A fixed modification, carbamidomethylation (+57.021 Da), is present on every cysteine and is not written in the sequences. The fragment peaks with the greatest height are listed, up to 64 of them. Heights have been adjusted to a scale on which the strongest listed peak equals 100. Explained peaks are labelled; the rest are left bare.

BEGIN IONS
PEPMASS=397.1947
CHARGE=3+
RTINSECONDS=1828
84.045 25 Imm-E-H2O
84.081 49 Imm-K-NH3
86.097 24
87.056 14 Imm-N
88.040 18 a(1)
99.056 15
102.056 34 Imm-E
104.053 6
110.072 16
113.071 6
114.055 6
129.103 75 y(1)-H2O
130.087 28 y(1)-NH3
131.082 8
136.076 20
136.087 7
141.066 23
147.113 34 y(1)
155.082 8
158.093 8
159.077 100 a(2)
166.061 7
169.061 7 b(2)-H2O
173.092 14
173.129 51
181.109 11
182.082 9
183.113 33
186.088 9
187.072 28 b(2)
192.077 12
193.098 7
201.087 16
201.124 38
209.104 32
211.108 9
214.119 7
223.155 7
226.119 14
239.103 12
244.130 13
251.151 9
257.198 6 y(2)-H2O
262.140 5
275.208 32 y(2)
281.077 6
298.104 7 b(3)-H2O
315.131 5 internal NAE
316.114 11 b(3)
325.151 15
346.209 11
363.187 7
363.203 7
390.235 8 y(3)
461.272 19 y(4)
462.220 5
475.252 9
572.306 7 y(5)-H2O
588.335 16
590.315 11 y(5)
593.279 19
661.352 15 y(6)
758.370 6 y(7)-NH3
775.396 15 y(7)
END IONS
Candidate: DAEVNAEADKK
Confidence: 0.99
Elemental formula: C48H80N14O21
Matched intensity: 50%
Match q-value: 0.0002

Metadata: Sample origin: Staphylococcus aureus. The sample: strain: SA191REV (sequence type 239); material: cells; medium: LB. For digestion, trypsin was used. MS instrument: Q Exactive HF.